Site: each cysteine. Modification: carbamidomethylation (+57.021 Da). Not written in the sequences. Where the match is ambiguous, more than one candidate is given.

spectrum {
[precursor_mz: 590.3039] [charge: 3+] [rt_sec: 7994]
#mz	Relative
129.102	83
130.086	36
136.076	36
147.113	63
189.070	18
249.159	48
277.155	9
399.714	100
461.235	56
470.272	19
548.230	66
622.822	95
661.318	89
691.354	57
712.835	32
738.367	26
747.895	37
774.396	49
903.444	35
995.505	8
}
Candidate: RMMELIEKDYDVVK - 99%
PTMs: none; Error: -0.0 ppm; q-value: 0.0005; Source protein: Threonine--tRNA ligase (thrS, Q88K27); Position in protein: 123-136; Protein's organism: Pseudomonas putida
Fragment annotation:
147.113: y1
738.367: y6
995.505: y8
548.230: b4
661.318: b5
774.396: b6
903.444: b7
712.835: b11²⁺
129.102: y1-H2O
130.086: y1-NH3
136.076: imm(Y)

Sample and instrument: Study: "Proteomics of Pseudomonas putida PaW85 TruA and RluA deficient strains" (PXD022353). Sample source (organism): Pseudomonas putida KT2440. The sample: strain: PaW85 (KT2440 isogenic); material: whole cells; genotype: rluA deletion; medium: M9 glucose + casamino acids; time: mid-log phase. Cleavage enzyme: trypsin. Acquisition was done on LTQ Orbitrap XL.